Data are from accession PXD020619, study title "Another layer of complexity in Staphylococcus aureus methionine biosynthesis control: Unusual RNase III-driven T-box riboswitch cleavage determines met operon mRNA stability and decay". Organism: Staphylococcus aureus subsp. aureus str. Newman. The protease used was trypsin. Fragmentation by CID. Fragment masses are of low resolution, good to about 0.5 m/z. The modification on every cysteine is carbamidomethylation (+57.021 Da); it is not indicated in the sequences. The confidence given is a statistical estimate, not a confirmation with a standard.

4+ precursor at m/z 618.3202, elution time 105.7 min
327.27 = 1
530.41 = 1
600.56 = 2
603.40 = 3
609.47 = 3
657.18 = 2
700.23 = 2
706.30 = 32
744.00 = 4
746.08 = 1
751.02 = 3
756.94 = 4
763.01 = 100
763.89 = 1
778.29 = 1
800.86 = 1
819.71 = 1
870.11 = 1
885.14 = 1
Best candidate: ALGIFTVSDHILRDEATTPEER
Confidence: 0.90
Monoisotopic mass: 2469.2500 Da; Matched intensity: 83%; Bonds covered: 4 of 21; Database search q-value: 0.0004; Protein match: Purine nucleoside phosphorylase DeoD-type (deoD, A0A0H3K9T7); Organism: Staphylococcus aureus
Explained peaks: y18+++ (706.30); y19+++ (744.00); y20+++ (763.01); b6 (603.40)